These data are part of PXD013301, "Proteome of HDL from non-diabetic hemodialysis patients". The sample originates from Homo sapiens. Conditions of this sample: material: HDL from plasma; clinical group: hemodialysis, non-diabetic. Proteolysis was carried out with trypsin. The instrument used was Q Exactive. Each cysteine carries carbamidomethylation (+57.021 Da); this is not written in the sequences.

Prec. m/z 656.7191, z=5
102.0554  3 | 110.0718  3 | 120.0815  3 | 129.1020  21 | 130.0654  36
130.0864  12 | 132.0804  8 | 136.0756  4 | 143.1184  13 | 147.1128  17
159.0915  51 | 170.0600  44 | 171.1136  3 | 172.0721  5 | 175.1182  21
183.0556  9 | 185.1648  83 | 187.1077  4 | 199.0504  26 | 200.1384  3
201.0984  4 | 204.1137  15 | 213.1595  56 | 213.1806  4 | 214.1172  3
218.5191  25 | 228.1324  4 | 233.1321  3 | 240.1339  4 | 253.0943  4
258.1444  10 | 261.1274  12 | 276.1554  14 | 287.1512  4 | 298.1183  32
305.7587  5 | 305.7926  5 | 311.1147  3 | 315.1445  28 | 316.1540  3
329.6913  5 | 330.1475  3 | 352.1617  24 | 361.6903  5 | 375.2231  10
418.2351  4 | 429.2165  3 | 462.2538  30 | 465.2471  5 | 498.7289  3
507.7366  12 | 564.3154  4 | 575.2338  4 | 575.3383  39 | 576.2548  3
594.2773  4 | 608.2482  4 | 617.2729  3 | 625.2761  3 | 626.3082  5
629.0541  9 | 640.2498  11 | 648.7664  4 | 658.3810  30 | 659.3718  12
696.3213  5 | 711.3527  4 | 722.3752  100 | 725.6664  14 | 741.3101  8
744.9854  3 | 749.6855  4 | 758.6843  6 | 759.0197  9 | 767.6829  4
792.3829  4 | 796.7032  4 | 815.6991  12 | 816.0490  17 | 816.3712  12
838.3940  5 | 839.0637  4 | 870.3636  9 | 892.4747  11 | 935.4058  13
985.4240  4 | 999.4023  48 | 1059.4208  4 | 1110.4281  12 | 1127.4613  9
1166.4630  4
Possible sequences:
1. VLVDHFGYTKDDKHEQDM(ox)VNGIM(ox)LSVEK - 90%
Mods: oxidation on M18 and oxidation on M23; Formula: C142H223N37O48S2; Precursor error: +0.1 ppm; Explained intensity: 46%; Cleavages seen: 12 of 27; Protein's organism: Homo sapiens
Fragment ions:
102.0554 → immonium E
110.0718 → immonium H
120.0815 → immonium F
129.1020 → y1-H2O
130.0864 → y1-NH3
136.0756 → immonium Y
147.1128 → y1
185.1648 → a2
213.1595 → b2
258.1444 → y2-H2O
276.1554 → y2
329.6913 → y6-CH4SO 2+
352.1617 → VDH internal
361.6903 → y6 2+
375.2231 → y3
418.2351 → y7 2+
462.2538 → y4
465.2471 → LVDH internal
564.3154 → b5
575.3383 → y5
658.3810 → y6-CH4SO
722.3752 → y6
725.6664 → b18 3+
758.6843 → b19 3+
759.0197 → b19 3+ isotope
796.7032 → b20 3+
815.6991 → b21 3+
892.4747 → y8